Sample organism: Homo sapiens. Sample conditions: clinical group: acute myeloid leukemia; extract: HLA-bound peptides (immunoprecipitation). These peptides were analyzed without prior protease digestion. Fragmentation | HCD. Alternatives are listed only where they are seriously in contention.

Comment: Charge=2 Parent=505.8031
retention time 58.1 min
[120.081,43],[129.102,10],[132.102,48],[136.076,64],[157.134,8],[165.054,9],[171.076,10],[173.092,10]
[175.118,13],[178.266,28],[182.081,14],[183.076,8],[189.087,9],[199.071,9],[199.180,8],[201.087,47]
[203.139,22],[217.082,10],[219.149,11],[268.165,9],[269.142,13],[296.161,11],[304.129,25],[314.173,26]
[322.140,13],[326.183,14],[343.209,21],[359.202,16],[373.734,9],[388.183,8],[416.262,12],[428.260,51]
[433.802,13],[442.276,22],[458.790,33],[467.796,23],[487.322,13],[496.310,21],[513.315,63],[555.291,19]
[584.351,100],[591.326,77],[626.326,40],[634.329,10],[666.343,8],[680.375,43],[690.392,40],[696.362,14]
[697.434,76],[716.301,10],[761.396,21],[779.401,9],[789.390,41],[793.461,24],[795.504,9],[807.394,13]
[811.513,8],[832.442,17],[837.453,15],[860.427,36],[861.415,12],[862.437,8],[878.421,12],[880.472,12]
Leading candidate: EAILAAVPAR
Estimated confidence: 99%
Elemental formula: C45H79N13O13; Calculated mass: 1009.5920 Da; Precursor error: -0.4 ppm; Bonds covered: 7 of 9; Taxon: Homo sapiens; Measured neutral mass: 1009.592 Da
Labelled peaks:
[120.081,43] <unassigned>,[129.102,10] <unassigned>,[132.102,48] <unassigned>,[136.076,64] <unassigned>,[157.134,8] <unassigned>,[165.054,9] <unassigned>,[171.076,10] <unassigned>,[173.092,10] <a2>
[175.118,13] <y1>,[178.266,28] <unassigned>,[182.081,14] <unassigned>,[183.076,8] <b2-H2O>,[189.087,9] <unassigned>,[199.071,9] <unassigned>,[199.180,8] <unassigned>,[201.087,47] <b2>
[203.139,22] <unassigned>,[217.082,10] <unassigned>,[219.149,11] <unassigned>,[268.165,9] <internal-AVP>,[269.142,13] <unassigned>,[296.161,11] <b3-H2O>,[304.129,25] <unassigned>,[314.173,26] <b3>
[322.140,13] <unassigned>,[326.183,14] <y3-NH3>,[343.209,21] <y3>,[359.202,16] <unassigned>,[373.734,9] <unassigned>,[388.183,8] <unassigned>,[416.262,12] <unassigned>,[428.260,51] <unassigned>
[433.802,13] <unassigned>,[442.276,22] <y4>,[458.790,33] <unassigned>,[467.796,23] <unassigned>,[487.322,13] <unassigned>,[496.310,21] <unassigned>,[513.315,63] <y5>,[555.291,19] <unassigned>
[584.351,100] <y6>,[591.326,77] <unassigned>,[626.326,40] <unassigned>,[634.329,10] <unassigned>,[666.343,8] <unassigned>,[680.375,43] <unassigned>,[690.392,40] <unassigned>,[696.362,14] <unassigned>
[697.434,76] <y7>,[716.301,10] <unassigned>,[761.396,21] <unassigned>,[779.401,9] <unassigned>,[789.390,41] <unassigned>,[793.461,24] <unassigned>,[795.504,9] <unassigned>,[807.394,13] <unassigned>
[811.513,8] <unassigned>,[832.442,17] <unassigned>,[837.453,15] <unassigned>,[860.427,36] <unassigned>,[861.415,12] <unassigned>,[862.437,8] <unassigned>,[878.421,12] <unassigned>,[880.472,12] <unassigned>